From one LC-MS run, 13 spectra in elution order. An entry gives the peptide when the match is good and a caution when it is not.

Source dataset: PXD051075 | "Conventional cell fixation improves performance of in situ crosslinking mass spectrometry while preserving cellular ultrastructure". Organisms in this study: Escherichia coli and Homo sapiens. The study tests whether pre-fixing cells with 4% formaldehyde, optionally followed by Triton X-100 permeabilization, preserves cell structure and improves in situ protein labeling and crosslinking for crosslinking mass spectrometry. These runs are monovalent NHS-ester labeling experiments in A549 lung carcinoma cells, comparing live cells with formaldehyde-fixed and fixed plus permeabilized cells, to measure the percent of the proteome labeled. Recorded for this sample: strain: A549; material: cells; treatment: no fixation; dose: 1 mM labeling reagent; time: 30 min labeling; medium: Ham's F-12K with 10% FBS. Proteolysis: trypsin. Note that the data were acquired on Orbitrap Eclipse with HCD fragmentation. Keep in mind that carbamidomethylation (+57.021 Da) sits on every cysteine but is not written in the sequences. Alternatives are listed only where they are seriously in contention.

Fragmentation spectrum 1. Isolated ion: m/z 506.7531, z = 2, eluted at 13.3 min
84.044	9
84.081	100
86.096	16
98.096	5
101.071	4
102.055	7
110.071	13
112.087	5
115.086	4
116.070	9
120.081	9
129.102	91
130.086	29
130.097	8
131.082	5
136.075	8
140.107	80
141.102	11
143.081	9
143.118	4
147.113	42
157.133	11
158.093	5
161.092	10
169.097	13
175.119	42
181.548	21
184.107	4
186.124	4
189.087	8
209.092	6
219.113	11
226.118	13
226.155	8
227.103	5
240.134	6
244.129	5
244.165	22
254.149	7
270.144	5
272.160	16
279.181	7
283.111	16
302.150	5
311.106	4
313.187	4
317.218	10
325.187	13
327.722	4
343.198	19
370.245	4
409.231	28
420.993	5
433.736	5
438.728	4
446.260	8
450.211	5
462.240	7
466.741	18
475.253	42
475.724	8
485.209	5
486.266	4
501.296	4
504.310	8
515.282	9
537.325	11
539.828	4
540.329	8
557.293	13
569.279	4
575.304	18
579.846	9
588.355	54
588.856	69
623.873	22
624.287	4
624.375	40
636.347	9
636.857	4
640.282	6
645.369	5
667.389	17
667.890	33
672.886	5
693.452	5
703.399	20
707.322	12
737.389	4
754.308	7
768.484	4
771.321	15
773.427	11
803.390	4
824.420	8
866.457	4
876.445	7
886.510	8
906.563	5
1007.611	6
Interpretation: STSTSSMK[Propionyl]K - 40%; or another sequence or form - 60%
Interpreted peaks:
147.113: y1
636.347: y5
737.389: y6
824.420: y7
189.087: b2
129.102: y1-H2O
130.086: y1-NH3
161.092: a2
84.081: immonium K-NH3

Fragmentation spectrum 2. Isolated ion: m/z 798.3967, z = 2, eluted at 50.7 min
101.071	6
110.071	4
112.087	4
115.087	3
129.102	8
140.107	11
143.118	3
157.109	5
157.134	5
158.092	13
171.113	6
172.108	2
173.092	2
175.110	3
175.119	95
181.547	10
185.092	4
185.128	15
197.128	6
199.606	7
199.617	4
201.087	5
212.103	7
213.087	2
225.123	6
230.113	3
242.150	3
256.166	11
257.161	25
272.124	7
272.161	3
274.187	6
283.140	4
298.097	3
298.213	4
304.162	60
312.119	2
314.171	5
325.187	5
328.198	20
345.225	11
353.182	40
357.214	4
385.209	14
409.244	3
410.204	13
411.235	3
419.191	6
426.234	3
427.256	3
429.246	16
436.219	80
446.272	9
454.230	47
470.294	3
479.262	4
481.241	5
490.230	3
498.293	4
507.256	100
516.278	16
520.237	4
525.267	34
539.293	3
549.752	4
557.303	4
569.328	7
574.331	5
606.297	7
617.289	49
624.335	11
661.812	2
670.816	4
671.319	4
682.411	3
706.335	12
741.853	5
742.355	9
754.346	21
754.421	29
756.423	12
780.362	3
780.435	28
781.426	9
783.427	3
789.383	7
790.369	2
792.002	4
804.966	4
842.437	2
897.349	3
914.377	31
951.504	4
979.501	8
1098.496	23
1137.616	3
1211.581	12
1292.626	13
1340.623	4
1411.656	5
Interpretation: IAAELK[Propionyl]CHPTDER - 90%
PTMs: propionylation on K6
Share of listed intensity explained: 42%
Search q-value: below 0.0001
Stretches of unproven order: none
Interpreted peaks:
175.119: y1
304.162: y2
419.191: y3
520.237: y4
617.289: y5
754.346: y6
914.377: y7
1098.496: y8
549.752: y8²⁺
1211.581: y9
606.297: y9²⁺
1340.623: y10
670.816: y10²⁺
1411.656: y11
706.335: y11²⁺
741.853: y12²⁺
185.128: b2
256.166: b3
385.209: b4
498.293: b5
682.411: b6
842.437: b7
979.501: b8
1292.626: b11
157.109: y1-H2O
158.092: y1-NH3
897.349: y7-NH3
661.812: y10-H2O²⁺
157.134: a2
357.214: a4
470.294: a5
951.504: a8
789.383: parent-H2O²⁺
272.124: int. AAE
314.171: int. AEL
409.244: int. ELK[Propionyl]-H2O
427.256: int. ELK[Propionyl]
110.071: immonium H
112.087: immonium R-NH3
671.319: y10²⁺ iso1
742.355: y12²⁺ iso1

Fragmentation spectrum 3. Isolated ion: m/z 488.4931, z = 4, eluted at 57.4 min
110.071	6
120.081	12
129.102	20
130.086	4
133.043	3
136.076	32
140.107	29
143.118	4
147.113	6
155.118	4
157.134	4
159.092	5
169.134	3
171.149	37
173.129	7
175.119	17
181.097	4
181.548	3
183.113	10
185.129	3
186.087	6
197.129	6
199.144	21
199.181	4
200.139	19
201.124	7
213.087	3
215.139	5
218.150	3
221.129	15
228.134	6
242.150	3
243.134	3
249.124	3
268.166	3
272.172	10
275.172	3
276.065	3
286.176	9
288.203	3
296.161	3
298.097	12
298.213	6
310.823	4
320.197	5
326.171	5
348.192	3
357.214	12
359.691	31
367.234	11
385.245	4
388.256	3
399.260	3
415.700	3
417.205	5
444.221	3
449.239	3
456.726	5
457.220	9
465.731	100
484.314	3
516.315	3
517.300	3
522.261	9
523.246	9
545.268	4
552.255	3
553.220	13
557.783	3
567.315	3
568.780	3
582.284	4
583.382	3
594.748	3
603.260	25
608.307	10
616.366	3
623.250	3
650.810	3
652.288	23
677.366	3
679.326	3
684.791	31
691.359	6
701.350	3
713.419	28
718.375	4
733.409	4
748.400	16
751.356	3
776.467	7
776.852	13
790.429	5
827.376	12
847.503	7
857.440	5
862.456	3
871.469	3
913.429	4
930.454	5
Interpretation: VVVTK[Propionyl]YCDPDSYHRR - 90%
PTMs: propionylation on K5
Share of listed intensity explained: 53%
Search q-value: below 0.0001
Stretches of unproven order: S11-R14
Interpreted peaks:
175.119: y1
718.375: y5
359.691: y5²⁺
417.205: y6²⁺
930.454: y7
465.731: y7²⁺
310.823: y7³⁺
523.246: y8²⁺
603.260: y9²⁺
684.791: y10²⁺
776.852: y11²⁺
827.376: y12²⁺
199.144: b2
298.213: b3
399.260: b4
583.382: b5
701.350: y5-NH3
913.429: y7-NH3
456.726: y7-H2O²⁺
457.220: y7-NH3²⁺
594.748: y9-NH3²⁺
171.149: a2
173.129: int. VT-CO
183.113: int. VT-H2O
201.124: int. VT
213.087: int. DP
268.166: int. TK[Propionyl]-H2O
276.065: int. CD
286.176: int. TK[Propionyl]
320.197: int. K[Propionyl]Y-CO
348.192: int. K[Propionyl]Y
367.234: int. VTK[Propionyl]-H2O
385.245: int. VTK[Propionyl]
449.239: int. TK[Propionyl]Y
484.314: int. VVTK[Propionyl]
623.250: int. K[Propionyl]YCD
110.071: immonium H
133.043: immonium C(cam)
136.076: immonium Y

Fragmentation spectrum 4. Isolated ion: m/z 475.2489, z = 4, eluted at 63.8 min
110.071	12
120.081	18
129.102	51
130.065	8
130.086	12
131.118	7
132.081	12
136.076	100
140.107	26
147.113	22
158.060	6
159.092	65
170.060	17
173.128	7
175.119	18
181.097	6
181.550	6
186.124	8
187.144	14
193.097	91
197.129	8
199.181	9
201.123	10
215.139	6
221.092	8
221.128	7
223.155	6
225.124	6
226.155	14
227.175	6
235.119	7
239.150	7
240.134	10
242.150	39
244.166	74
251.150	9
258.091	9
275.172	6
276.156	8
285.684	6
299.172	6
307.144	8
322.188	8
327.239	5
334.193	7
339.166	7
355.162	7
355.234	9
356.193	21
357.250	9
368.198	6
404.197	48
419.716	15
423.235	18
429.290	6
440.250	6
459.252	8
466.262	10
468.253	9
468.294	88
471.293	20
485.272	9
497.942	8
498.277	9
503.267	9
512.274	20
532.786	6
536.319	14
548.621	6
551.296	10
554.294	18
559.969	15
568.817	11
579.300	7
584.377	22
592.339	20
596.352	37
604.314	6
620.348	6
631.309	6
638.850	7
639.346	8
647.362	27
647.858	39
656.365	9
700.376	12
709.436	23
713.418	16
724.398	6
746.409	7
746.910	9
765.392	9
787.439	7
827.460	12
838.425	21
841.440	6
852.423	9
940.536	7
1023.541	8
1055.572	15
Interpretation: GYWGNK[Propionyl]IGKPHTVPCK - 85%; or another sequence or form - 15%
PTMs: propionylation on K6
Share of listed intensity explained: 37%
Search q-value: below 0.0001
Stretches of unproven order: G1-Y2, G4-K6, G8-K9, P10-H11
Interpreted peaks:
147.113: y1
307.144: y2
404.197: y3
503.267: y4
604.314: y5
838.425: y7
419.716: y7²⁺
1023.541: y9
512.274: y9²⁺
568.817: y10²⁺
746.409: y13²⁺
497.942: y13³⁺
559.969: y14³⁺
221.092: b2
129.102: y1-H2O
130.086: y1-NH3
193.097: a2
355.234: int. K[Propionyl]IG
356.193: int. GNK[Propionyl]
110.071: immonium H
136.076: immonium Y
159.092: immonium W
498.277: y13³⁺ iso1
746.910: y13²⁺ iso1

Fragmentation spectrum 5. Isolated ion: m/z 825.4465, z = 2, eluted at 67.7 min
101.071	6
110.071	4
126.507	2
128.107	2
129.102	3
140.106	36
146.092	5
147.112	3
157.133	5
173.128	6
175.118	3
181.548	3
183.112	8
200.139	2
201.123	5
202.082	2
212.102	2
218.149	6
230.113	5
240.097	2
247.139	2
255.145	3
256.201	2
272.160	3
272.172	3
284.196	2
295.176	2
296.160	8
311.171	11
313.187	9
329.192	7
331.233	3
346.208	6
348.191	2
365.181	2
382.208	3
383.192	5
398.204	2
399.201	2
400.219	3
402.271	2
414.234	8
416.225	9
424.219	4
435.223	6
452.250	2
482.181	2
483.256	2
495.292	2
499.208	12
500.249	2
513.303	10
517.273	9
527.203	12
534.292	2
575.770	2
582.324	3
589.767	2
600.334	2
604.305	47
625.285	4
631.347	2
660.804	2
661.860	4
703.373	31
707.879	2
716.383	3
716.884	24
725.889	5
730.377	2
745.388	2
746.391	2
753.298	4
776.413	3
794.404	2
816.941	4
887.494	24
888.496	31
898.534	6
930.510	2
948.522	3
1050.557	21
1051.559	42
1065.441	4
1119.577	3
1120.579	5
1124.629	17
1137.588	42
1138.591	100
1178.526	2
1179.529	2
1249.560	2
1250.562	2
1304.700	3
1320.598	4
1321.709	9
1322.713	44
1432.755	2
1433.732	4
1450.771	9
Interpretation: VTQK[Propionyl]SYK[Propionyl]VSTSGPR - 90%
PTMs: propionylation on K4 and propionylation on K7
Share of listed intensity explained: 36%
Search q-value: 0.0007
Stretches of unproven order: V1-T2, Q3-K4
Interpreted peaks:
175.118: y1
272.172: y2
329.192: y3
416.225: y4
517.273: y5
604.305: y6
703.373: y7
887.494: y8
1050.557: y9
1137.588: y10
201.123: b2
513.303: b4
600.334: b5
1321.709: b11
255.145: y2-NH3
399.201: y4-NH3
500.249: y5-NH3
1119.577: y10-H2O
716.383: y12-H2O²⁺
183.112: b2-H2O
311.171: b3-H2O
495.292: b4-H2O
582.324: b5-H2O
745.388: b6-H2O
173.128: a2
382.208: int. QK[Propionyl]S-H2O
400.219: int. QK[Propionyl]S
414.234: int. TQK[Propionyl]
435.223: int. K[Propionyl]SY
534.292: int. SYK[Propionyl]V
101.071: immonium Q

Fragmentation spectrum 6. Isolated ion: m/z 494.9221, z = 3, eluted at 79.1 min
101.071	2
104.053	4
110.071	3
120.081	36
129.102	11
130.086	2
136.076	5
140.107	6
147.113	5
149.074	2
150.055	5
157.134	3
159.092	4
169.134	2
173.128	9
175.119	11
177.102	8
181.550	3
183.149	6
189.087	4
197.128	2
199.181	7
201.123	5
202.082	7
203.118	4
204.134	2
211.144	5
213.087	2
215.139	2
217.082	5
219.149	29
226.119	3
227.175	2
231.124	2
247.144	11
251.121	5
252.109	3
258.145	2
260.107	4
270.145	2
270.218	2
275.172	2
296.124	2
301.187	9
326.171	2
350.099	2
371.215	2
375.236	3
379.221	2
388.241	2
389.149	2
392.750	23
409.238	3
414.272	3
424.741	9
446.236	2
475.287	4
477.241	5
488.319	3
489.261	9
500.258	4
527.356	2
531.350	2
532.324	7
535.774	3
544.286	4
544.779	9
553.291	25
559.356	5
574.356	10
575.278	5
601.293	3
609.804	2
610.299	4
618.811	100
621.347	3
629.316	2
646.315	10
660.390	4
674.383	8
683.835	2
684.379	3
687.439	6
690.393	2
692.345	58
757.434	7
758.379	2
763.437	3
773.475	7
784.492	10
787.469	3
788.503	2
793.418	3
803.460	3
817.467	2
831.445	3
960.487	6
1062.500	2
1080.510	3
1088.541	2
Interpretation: VFMQEFK[Propionyl]EGRR - 90%
PTMs: propionylation on K7
Share of listed intensity explained: 53%
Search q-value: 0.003
Stretches of unproven order: F6-E8, G9-R10
Interpreted peaks:
175.119: y1
388.241: y3
424.741: y6²⁺
489.261: y7²⁺
553.291: y8²⁺
618.811: y9²⁺
692.345: y10²⁺
247.144: b2
371.215: y3-NH3
500.258: y4-NH3
684.379: y5-NH3
831.445: y6-NH3
960.487: y7-NH3
1088.541: y8-NH3
544.286: y8-H2O²⁺
544.779: y8-NH3²⁺
609.804: y9-H2O²⁺
610.299: y9-NH3²⁺
683.835: y10-NH3²⁺
646.315: b10-NH3²⁺
219.149: a2
260.107: int. MQ
389.149: int. MQE
101.071: immonium Q
104.053: immonium M
120.081: immonium F

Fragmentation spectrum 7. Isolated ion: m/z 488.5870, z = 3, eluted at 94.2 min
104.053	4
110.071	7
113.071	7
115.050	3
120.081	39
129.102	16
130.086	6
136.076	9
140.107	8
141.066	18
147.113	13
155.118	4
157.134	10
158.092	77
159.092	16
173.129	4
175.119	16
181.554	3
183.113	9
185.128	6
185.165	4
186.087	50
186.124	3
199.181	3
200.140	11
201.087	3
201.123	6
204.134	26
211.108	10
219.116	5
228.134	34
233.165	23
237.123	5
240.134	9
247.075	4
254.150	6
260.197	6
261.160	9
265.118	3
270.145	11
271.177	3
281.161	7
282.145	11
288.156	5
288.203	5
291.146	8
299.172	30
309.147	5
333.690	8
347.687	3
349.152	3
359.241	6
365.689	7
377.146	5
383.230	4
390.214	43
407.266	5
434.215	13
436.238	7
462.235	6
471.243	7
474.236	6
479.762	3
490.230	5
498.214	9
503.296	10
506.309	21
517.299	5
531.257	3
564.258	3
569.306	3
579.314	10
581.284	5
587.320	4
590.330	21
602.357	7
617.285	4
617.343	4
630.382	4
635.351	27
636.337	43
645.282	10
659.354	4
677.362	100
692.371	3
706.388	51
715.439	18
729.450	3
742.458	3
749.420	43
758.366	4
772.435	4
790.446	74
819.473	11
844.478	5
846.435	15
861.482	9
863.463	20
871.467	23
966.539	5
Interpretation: M[Oxidation]VNHFIAEFK[Propionyl]R - 90%
PTMs: oxidation on M1 and propionylation on K10
Share of listed intensity explained: 25%
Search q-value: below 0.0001
Stretches of unproven order: M1-H4
Interpreted peaks:
175.119: y1
359.241: y2
506.309: y3
635.351: y4
706.388: y5
819.473: y6
966.539: y7
498.214: b4
645.282: b5
758.366: b6
158.092: y1-NH3
617.343: y4-H2O
183.113: b2-CH4SO
434.215: b4-CH4SO
581.284: b5-CH4SO
219.116: a2
617.285: a5
104.053: immonium M
110.071: immonium H
120.081: immonium F

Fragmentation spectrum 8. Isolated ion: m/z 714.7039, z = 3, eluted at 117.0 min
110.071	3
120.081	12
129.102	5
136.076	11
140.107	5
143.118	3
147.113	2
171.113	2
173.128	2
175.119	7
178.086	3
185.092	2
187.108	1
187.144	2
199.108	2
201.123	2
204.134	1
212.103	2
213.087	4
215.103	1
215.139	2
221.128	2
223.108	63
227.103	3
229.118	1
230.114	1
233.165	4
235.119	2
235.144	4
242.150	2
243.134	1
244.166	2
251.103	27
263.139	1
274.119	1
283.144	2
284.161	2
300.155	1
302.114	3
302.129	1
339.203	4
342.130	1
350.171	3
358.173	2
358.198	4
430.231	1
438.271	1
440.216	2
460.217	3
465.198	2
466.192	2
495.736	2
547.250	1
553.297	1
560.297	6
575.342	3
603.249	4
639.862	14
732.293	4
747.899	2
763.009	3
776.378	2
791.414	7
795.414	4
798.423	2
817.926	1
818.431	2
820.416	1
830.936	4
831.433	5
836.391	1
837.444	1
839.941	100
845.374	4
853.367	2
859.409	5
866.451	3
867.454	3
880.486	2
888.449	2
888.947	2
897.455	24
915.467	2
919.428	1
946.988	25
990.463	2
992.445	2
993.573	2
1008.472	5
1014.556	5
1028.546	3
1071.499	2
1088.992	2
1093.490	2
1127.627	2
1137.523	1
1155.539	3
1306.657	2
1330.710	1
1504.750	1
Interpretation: GPK[Propionyl]VDVNAPDVQAPDWHLK - 40%; or another sequence or form - 60%
Interpreted peaks:
147.113: y1
795.414: y6
866.451: y7
339.203: b3
438.271: b4
553.297: b5
837.444: b8
129.102: y1-H2O
820.416: b8-NH3
110.071: immonium H

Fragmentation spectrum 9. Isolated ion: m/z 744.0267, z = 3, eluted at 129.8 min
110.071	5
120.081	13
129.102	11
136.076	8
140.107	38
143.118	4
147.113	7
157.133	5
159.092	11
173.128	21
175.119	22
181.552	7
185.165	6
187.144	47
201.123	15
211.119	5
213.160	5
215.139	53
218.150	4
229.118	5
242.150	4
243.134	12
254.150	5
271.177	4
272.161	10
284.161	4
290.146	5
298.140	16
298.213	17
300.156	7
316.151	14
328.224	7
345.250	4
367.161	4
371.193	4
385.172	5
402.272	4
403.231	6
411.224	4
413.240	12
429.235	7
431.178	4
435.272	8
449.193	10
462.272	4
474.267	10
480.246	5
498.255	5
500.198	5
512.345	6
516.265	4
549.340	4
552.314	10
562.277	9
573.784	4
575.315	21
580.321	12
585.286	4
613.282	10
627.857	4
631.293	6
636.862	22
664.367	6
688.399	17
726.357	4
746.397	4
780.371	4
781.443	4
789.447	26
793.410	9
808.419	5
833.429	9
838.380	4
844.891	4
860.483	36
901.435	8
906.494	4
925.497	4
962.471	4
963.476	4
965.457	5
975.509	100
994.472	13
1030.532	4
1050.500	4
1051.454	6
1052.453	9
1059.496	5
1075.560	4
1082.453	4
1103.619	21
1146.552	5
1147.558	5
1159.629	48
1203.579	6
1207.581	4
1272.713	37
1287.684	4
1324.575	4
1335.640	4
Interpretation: IEWLESHQDADIEDFK[Propionyl]AK - 75%; or another sequence or form - 25%
Interpreted peaks:
147.113: y1
218.150: y2
402.272: y3
549.340: y4
664.367: y5
793.410: y6
906.494: y7
1207.581: y10
1335.640: y11
780.371: y13²⁺
844.891: y14²⁺
901.435: y15²⁺
994.472: y16²⁺
243.134: b2
1324.575: b11
129.102: y1-H2O
201.123: y2-NH3
215.139: a2
110.071: immonium H
120.081: immonium F
159.092: immonium W

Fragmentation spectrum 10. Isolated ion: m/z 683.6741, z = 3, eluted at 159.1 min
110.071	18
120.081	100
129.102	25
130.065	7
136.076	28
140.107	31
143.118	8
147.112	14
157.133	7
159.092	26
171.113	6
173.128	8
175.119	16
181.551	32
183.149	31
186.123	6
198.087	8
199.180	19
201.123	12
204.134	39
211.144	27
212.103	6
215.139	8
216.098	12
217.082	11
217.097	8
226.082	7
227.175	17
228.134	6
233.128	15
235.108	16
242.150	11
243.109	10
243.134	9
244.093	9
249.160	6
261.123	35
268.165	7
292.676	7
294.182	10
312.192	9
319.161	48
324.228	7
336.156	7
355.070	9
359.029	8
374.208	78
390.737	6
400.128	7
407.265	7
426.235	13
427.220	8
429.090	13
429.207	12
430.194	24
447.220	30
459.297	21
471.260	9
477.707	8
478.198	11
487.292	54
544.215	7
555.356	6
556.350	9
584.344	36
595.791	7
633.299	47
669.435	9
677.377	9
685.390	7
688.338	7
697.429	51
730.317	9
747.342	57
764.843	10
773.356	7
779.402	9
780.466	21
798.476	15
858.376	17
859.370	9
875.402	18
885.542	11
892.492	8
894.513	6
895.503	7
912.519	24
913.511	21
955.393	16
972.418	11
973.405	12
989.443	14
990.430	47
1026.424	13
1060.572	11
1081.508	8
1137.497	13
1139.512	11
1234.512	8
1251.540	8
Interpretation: IPYLPITNFN[Deamidated]QNWQDGK - 95%
PTMs: deamidation on N10
Share of listed intensity explained: 68%
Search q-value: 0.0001
Stretches of unproven order: I1-P2
Interpreted peaks:
147.112: y1
204.134: y2
319.161: y3
447.220: y4
633.299: y5
747.342: y6
875.402: y7
990.430: y8
1137.497: y9
1251.540: y10
211.144: b2
374.208: b3
487.292: b4
584.344: b5
697.429: b6
798.476: b7
912.519: b8
129.102: y1-H2O
186.123: y2-H2O
429.207: y4-H2O
430.194: y4-NH3
730.317: y6-NH3
858.376: y7-NH3
972.418: y8-H2O
973.405: y8-NH3
1234.512: y10-NH3
773.356: y13-NH3²⁺
780.466: b7-H2O
894.513: b8-H2O
183.149: a2
459.297: a4
556.350: a5
669.435: a6
198.087: int. TN-H2O
215.139: int. IT
216.098: int. TN
233.128: int. PY-CO
243.109: int. QN
244.093: int. N[Deamidated]Q
261.123: int. PY
294.182: int. PIT-H2O
312.192: int. PIT
324.228: int. LPI
426.235: int. PITN
471.260: int. PYLP
544.215: int. N[Deamidated]QNW
685.390: int. PYLPIT
120.081: immonium F
136.076: immonium Y
159.092: immonium W

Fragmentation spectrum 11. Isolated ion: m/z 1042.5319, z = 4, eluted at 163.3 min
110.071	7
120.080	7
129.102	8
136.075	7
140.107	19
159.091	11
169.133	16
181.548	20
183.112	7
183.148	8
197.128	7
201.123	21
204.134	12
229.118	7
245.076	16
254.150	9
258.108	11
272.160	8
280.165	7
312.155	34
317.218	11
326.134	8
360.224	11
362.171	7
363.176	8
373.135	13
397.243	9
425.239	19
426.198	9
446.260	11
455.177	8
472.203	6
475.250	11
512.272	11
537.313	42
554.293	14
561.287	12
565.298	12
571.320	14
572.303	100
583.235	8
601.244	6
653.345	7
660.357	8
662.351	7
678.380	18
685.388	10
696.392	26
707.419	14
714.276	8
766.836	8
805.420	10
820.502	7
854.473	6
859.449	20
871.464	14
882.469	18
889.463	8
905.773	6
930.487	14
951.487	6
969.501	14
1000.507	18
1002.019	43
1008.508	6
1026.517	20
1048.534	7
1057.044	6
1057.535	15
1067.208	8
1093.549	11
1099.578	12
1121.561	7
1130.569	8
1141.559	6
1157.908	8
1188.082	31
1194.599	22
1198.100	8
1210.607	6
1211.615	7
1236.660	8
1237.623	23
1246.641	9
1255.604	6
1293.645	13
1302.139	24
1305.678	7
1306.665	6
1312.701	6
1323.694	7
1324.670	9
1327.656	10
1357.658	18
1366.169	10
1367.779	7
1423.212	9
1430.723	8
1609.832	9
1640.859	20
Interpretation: PVDLSK[Propionyl]WSGPLSLQEVDEQPQHPLHVTYAGAAVDELGK - 90%
PTMs: propionylation on K6
Share of listed intensity explained: 59%
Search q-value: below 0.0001
Stretches of unproven order: P1-V2, P10-L11, E18-Q19, P20-Q21, P23-L24, H25-V26, G30-A32, G37-K38
Interpreted peaks:
204.134: y2
317.218: y3
446.260: y4
561.287: y5
660.357: y6
859.449: y9
930.487: y10
1093.549: y11
1194.599: y12
1430.723: y14
1640.859: y16
889.463: y17²⁺
1002.019: y19²⁺
1130.569: y21²⁺
1188.082: y22²⁺
1237.623: y23²⁺
1302.139: y24²⁺
1366.169: y25²⁺
1157.908: y32³⁺
197.128: b2
312.155: b3
425.239: b4
512.272: b5
696.392: b6
882.469: b7
969.501: b8
1026.517: b9
1236.660: b11
1323.694: b12
662.351: b12²⁺
129.102: y1-H2O
1057.044: y20-H2O²⁺
1057.535: y20-NH3²⁺
1121.561: y21-H2O²⁺
1357.658: y25-NH3²⁺
678.380: b6-H2O
951.487: b8-H2O
1008.508: b9-H2O
1305.678: b12-H2O
1306.665: b12-NH3
653.345: b12-H2O²⁺
1255.604: b22-NH3²⁺
169.133: a2
397.243: a4
854.473: a7
183.112: int. LS-H2O
201.123: int. LS
229.118: int. DL
245.076: int. DE
254.150: int. SK[Propionyl]-H2O
258.108: int. QE
272.160: int. SK[Propionyl]
363.176: int. PQH
373.135: int. DEQ
472.203: int. QEVD
571.320: int. LSK[Propionyl]W
110.071: immonium H
136.075: immonium Y
159.091: immonium W

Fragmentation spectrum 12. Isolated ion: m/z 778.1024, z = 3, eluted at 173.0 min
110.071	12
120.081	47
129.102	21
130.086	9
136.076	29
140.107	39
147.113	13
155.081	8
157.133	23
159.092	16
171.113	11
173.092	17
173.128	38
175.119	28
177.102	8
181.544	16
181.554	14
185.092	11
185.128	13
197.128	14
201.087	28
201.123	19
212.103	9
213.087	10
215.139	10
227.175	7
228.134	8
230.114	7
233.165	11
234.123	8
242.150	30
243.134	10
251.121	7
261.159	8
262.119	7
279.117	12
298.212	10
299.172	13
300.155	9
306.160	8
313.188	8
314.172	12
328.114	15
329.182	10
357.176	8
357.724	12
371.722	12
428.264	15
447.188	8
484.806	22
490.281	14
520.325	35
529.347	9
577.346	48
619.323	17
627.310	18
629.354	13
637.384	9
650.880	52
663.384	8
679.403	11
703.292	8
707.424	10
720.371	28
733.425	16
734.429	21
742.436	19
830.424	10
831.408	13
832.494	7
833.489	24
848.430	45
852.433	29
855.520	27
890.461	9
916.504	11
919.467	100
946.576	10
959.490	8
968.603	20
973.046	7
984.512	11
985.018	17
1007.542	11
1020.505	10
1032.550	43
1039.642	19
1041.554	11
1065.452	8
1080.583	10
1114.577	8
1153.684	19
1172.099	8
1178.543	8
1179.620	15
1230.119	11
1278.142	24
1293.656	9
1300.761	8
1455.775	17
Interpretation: GLHHK[Propionyl]ILLANFLAQTEALMR - 85%; or another sequence or form - 15%
PTMs: propionylation on K5
Share of listed intensity explained: 55%
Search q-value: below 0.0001
Stretches of unproven order: G1-L2, H3-K5, A17-L18
Interpreted peaks:
175.119: y1
306.160: y2
490.281: y4
619.323: y5
720.371: y6
848.430: y7
919.467: y8
1032.550: y9
1179.620: y10
1293.656: y11
171.113: b2
629.354: b5
742.436: b6
371.722: b6²⁺
855.520: b7
428.264: b7²⁺
968.603: b8
484.806: b8²⁺
1039.642: b9
520.325: b9²⁺
1153.684: b10
577.346: b10²⁺
1300.761: b11
650.880: b11²⁺
707.424: b12²⁺
830.424: y7-H2O
831.408: y7-NH3
734.429: b13-NH3²⁺
157.133: int. LA-CO
173.092: int. EA-CO
185.128: int. LA
201.087: int. EA
212.103: int. QT-H2O
227.175: int. IL
230.114: int. QT
233.165: int. FL-CO
234.123: int. NF-CO
261.159: int. FL
262.119: int. NF
298.212: int. K[Propionyl]I
299.172: int. LAN
313.188: int. LAQ
314.172: int. EAL
110.071: immonium H
120.081: immonium F

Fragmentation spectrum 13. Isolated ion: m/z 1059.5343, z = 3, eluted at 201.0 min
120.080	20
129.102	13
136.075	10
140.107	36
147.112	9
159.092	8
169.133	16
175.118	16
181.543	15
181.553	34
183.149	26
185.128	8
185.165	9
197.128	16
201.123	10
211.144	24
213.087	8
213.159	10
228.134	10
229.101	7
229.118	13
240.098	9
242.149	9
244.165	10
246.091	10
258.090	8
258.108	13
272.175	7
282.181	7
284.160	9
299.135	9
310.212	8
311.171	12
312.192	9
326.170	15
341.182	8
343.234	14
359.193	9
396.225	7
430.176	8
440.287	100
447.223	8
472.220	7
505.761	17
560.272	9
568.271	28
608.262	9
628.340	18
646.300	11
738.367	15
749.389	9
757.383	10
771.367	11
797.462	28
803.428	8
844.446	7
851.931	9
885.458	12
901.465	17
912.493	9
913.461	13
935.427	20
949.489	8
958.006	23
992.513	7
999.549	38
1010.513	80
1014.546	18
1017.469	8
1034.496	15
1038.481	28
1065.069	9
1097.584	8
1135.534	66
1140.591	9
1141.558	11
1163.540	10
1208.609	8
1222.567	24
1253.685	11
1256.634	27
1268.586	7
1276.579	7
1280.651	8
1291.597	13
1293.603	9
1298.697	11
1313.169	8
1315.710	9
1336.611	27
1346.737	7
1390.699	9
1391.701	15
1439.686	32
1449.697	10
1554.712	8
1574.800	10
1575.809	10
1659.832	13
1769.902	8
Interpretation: GSMVGPFQEAAFALPVSGMDK[Propionyl]PVFTDPPVK isolated at M+1 - 40%; or another sequence or form - 60%
Interpreted peaks:
147.112: y1
343.234: y3
440.287: y4
803.428: y7
999.549: y9
1298.697: y11
1769.902: y16
885.458: y16²⁺
1293.603: b13
129.102: y1-H2O
258.090: b3-H2O
120.080: immonium F